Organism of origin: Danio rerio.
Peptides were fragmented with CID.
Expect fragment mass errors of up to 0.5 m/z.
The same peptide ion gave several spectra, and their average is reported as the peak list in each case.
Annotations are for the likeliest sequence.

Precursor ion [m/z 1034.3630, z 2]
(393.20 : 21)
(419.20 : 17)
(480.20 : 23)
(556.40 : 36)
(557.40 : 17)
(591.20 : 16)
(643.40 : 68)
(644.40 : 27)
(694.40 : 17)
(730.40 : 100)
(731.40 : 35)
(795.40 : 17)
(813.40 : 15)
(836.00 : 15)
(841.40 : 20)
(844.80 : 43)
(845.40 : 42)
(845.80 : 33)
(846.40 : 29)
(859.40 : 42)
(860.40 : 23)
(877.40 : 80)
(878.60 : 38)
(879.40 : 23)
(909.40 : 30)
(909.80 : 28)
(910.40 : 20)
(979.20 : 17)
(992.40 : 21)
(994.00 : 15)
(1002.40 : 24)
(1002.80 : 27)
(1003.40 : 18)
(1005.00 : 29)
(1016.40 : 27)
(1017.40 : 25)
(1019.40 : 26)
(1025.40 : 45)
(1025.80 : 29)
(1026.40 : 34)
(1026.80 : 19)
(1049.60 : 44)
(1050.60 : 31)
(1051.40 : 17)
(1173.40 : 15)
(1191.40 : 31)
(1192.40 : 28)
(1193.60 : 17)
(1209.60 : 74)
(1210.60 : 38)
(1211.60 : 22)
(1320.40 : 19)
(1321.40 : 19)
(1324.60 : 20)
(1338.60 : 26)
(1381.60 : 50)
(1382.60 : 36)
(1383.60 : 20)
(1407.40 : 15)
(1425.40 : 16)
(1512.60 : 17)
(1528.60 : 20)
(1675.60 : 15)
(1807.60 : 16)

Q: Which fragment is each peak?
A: y3+ +MSR 393.20 | y4+ +Y 556.40 | y5+ +S 643.40 | y6+ +S 730.40 | y7+ +F 877.40 | y8+ +D 992.40 | y9+ +G 1049.60 | y10+ +C(cam) 1209.60 | y11+ +D 1324.60 | y12+ +G 1381.60 | y13+ +M(ox) 1528.60 | y14++ +C(cam) 844.80 | y15++ +E 909.40 | b7+ 859.40 | b8+ +C(cam) 1019.40 | b10+ +GD 1191.40 | b11+ +F 1338.60 | b12+ +S 1425.40 | b13+ +S 1512.60 | b14+ +Y 1675.60 | y14-H2O++ 836.00 | b7-H2O+ 841.40 | b10-H2O+ 1173.40 | b11-H2O+ 1320.40 | p-H2O++ 1025.40 | y4+ isotope 557.40 | y5+ isotope 644.40 | y6+ isotope 731.40 | b7+ isotope 860.40 | y7+ isotope 878.60 | y9+ isotope 1050.60 | b10+ isotope 1192.40 | y10+ isotope 1210.60 | b11-H2O+ isotope 1321.40 | y12+ isotope 1382.60

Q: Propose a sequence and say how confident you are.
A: SYEC(cam)M(ox)GDC(cam)GDFSSYMSR
Confidence: confident, 99%

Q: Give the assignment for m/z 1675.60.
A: The peak at m/z 1675.60 is assigned to b14+, which represents the first 14 residues (SYECMGDCGDFSSY), charge 1+.

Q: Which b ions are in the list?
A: b7, b8, b10, b11, b12, b13 and b14.